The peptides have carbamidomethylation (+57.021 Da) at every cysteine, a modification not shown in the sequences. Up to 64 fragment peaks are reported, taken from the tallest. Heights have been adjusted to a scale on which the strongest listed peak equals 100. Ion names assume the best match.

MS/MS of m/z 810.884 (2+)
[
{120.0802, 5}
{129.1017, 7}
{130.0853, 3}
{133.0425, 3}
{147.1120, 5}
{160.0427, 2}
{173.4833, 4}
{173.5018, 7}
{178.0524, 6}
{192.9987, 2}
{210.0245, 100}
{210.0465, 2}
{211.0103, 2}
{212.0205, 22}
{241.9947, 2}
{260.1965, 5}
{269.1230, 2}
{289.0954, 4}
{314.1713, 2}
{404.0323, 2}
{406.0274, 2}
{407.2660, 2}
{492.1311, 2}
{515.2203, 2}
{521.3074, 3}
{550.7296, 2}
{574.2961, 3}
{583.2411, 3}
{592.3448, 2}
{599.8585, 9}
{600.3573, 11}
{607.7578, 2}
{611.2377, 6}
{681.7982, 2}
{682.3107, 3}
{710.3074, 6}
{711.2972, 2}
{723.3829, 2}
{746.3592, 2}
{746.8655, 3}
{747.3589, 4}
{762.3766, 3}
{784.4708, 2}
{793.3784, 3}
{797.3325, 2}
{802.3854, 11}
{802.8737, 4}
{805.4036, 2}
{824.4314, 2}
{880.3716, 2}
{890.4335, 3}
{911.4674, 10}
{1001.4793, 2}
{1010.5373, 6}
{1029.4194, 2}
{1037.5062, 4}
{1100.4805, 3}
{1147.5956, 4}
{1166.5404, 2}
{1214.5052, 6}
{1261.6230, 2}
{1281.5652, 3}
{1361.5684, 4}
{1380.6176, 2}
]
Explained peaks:
y1+ +K 147.1120
y2+ +L 260.1965
y3+ +F 407.2660
y4+ +N 521.3074
y5+ +A 592.3448
y6+ +M 723.3829
y7+ +T 824.4314
y8+ +S 911.4674
y9+ +V 1010.5373
y10+ +H 1147.5956
y10++ 574.2961
y11+ +N 1261.6230
y13++ +CA 746.8655
b3+ +GAC 289.0954
b6+ +ANH 611.2377
b7+ +V 710.3074
b8+ +S 797.3325
b10+ +TM 1029.4194
b10++ 515.2203
b11+ +A 1100.4805
b11++ 550.7296
b12+ +N 1214.5052
b12++ 607.7578
b13+ +F 1361.5684
y1-H2O+ 129.1017
y1-NH3+ 130.0853
b9-H2O+ 880.3716
a6+ 583.2411
a7+ 682.3107
parent-NH3++ 802.3854
F immonium 120.0802
C(cam) immonium 133.0425
First choice: GACANHVSTMANFLK (99%)
Modifications: only the fixed ones
Elemental formula: C68H109N21O21S2
Calculated mass: 1619.7548 Da
Matched intensity: 36%
Backbone bonds with an ion: 13 of 14
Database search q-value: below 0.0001
From protein: Drebrin-like protein (Dbnl, Q62418)
Taxon: Mus musculus
Order taken from the database: G1-A2

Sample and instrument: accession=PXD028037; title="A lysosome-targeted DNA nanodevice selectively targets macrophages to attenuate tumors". The sample originates from Mus musculus. The study asks why tumor-associated macrophages cross-present antigens poorly, linking this to hyperactive lysosomal cysteine protease activity, and tests a lysosome-targeted DNA nanodevice (E64-DNA) that inhibits these proteases in mouse tumor models. Proteomics compared whole-cell lysates of M1 and M2 bone marrow-derived macrophages and sorted M1-like and M2-like tumor-associated macrophages. The enzyme used for digestion was trypsin. MS instrument: Orbitrap Fusion Lumos | fragmentation: HCD.